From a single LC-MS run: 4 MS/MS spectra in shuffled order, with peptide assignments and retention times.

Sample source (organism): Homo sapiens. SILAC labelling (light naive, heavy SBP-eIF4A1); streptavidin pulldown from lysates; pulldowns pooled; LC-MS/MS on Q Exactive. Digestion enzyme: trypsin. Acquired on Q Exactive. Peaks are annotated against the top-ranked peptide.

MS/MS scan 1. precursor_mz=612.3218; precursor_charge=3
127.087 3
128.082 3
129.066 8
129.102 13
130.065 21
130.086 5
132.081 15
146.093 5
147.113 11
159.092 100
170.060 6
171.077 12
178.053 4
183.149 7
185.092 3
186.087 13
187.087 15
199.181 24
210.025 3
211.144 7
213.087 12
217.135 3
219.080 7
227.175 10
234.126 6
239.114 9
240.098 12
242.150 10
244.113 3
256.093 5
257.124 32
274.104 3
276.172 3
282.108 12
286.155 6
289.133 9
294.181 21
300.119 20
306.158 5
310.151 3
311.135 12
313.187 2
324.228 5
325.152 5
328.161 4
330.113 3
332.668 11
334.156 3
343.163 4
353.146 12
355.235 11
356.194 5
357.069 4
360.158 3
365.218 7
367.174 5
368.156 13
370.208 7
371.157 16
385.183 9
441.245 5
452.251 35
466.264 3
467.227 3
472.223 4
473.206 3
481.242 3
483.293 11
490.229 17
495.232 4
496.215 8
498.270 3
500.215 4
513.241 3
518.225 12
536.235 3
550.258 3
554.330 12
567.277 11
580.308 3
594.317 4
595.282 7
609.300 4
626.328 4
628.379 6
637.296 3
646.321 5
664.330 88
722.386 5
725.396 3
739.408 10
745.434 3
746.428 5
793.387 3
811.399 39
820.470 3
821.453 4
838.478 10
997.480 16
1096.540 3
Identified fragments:
129.066: int(AG)
129.102: y1-H2O
130.086: y1-NH3
147.113: y1
159.092: immonium W
185.092: int(PD-CO)
186.087: int(GQ)
199.181: a2
213.087: int(PD)
227.175: b2
242.150: int(IQ)
256.093: int(DSA-H2O)
257.124: int(QQ)
274.104: int(DSA)
276.172: y2-H2O
282.108: int(PDS-H2O)
286.155: int(VW)
294.181: y2
300.119: int(PDS)
306.158: int(WF-CO)
328.161: int(QQA)
332.668: y6^2
334.156: int(WF)
355.235: b3
356.194: int(AGQV)
360.158: int(FPD)
365.218: y3
370.208: int(IQQ)
371.157: int(PDSA)
385.183: int(QQAG)
441.245: int(IQQA)
452.251: y4
466.264: b4-NH3
483.293: b4
518.225: int(PDSAF)
554.330: b5
567.277: y5
646.321: y6-H2O
664.330: y6
722.386: b7-NH3
739.408: b7
793.387: y7-H2O
811.399: y7
820.470: b8-H2O
821.453: b8-NH3
838.478: b8
997.480: y8
1096.540: y9
Shortlist:
1. IIQQAGQVWFPDSAFK: confident, 99%
Retention time: 79.2 min

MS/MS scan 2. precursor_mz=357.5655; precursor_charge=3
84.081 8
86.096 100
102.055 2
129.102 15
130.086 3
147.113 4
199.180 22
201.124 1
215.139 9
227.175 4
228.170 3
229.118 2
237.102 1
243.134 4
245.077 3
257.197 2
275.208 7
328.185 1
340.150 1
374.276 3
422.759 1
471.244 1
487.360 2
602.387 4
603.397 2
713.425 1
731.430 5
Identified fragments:
84.081: immonium K-NH3
86.096: immonium L/I
102.055: immonium E
129.102: y1-H2O
130.086: y1-NH3
147.113: y1
199.180: a2
201.124: int(DL-CO)
215.139: int(LE-CO)
227.175: b2
228.170: int(VK)
229.118: int(DL)
243.134: int(LE)
245.077: int(ED)
257.197: y2-H2O
275.208: y2
328.185: int(DLV)
374.276: y3
422.759: y7^2
471.244: int(LLED)
487.360: y4
602.387: y5
713.425: y6-H2O
731.430: y6
Shortlist:
1. LLLEDLVKK: confident, 99%
Retention time: 67.2 min

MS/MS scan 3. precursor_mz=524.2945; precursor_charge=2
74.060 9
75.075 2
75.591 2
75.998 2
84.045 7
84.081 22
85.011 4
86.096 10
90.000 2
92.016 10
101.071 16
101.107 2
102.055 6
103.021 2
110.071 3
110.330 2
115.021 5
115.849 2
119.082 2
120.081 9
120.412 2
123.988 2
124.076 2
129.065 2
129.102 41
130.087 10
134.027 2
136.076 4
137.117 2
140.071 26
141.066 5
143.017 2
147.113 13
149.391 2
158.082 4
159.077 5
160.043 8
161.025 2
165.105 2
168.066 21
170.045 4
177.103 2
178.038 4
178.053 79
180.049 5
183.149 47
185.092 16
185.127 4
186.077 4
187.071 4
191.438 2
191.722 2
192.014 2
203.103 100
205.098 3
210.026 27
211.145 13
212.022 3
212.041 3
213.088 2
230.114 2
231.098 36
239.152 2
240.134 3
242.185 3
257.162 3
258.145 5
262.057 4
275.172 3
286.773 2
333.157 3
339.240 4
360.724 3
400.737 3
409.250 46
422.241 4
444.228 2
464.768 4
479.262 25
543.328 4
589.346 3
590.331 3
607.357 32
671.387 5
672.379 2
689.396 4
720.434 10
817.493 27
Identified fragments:
74.060: a1
84.045: immonium E-H2O
84.081: immonium K-NH3
86.096: immonium L/I
101.071: immonium Q
101.107: immonium K
102.055: immonium E
120.081: immonium F
129.102: y1-H2O
130.087: y1-NH3
147.113: y1
177.103: int(GF-CO)
183.149: int(PI-CO)
203.103: a2
205.098: int(GF)
211.145: int(PI)
213.088: b2-H2O
231.098: b2
240.134: y4^2
242.185: int(IK)
257.162: y2-H2O
258.145: y2-NH3
275.172: y2
333.157: int(GFQ)
339.240: int(PIK)
360.724: y6^2
400.737: y7-NH3^2
409.250: y7^2
422.241: y3
464.768: y8-H2O^2
479.262: y4
543.328: int(PIKGF)
590.331: y5-NH3
607.357: y5
671.387: int(PIKGFQ)
720.434: y6
817.493: y7
Shortlist:
1. TEPIKGFQK: confident, 99%
Retention time: 34.3 min

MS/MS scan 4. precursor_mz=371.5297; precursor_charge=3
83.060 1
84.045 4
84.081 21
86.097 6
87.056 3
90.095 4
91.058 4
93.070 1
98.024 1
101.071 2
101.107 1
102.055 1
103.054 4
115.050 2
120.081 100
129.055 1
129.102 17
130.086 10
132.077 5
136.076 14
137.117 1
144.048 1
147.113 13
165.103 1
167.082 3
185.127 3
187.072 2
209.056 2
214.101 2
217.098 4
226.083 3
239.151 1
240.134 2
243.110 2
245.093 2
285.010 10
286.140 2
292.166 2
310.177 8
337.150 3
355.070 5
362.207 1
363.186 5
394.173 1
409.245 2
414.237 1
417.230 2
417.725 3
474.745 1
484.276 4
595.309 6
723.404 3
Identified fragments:
84.045: immonium E-H2O
84.081: immonium K-NH3
87.056: immonium N
101.071: immonium Q
101.107: immonium K
102.055: immonium E
120.081: immonium F
129.102: y1-H2O
130.086: y1-NH3
136.076: immonium Y
147.113: y1
187.072: int(GE)
243.110: int(NQ)
245.093: b2-NH3
286.140: int(GEV)
292.166: y2-H2O
310.177: y2
362.207: y6^2
409.245: y3
414.237: int(KGEV)
417.230: y7-H2O^2
417.725: y7-NH3^2
474.745: y8-NH3^2
595.309: y5
723.404: y6
Shortlist:
1. FNQKGEVYK: confident, 99%
Retention time: 27.9 min